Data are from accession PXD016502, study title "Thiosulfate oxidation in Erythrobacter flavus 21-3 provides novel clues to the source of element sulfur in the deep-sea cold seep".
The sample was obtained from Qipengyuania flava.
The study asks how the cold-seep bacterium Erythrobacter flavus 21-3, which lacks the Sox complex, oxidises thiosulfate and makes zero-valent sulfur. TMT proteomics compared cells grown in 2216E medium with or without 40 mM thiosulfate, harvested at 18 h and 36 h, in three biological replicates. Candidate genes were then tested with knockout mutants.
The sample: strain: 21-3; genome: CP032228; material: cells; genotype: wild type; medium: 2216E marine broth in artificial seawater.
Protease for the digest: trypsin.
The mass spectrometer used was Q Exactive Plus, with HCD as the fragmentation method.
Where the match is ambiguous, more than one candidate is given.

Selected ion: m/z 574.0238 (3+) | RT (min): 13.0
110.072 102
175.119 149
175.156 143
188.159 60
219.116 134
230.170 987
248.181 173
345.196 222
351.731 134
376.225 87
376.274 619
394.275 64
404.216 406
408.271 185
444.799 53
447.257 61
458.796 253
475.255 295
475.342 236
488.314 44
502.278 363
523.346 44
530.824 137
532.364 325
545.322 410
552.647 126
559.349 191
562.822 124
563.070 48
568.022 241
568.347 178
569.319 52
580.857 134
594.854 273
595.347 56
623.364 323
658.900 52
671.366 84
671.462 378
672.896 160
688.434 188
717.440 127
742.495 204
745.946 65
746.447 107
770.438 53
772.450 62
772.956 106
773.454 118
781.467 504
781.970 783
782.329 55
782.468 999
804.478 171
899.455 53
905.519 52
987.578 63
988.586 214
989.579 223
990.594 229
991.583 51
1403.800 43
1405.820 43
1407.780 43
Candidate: [TMT6plex]-DK[TMT6plex]LTSGQGVK[TMT6plex]
Probability correct: 0.99
Matched intensity: 38%
Backbone bonds with an ion: 9 of 9
Order taken from the database: none
Peak annotations:
* 376.274 = y(1)
* 475.342 = y(2)
* 532.364 = y(3)
* 717.440 = y(5)
* 804.478 = y(6)
* 905.519 = y(7)
* 688.434 = y(9)^2
* 345.196 = b(1)
* 351.731 = b(2)^2
* 408.271 = b(3)^2
* 458.796 = b(4)^2
* 530.824 = b(6)^2
* 594.854 = b(7)^2
* 623.364 = b(8)^2
* 672.896 = b(9)^2
* 568.022 = precursor-H2O^3
* 568.347 = precursor-NH3^3
* 230.170 = cleaved tag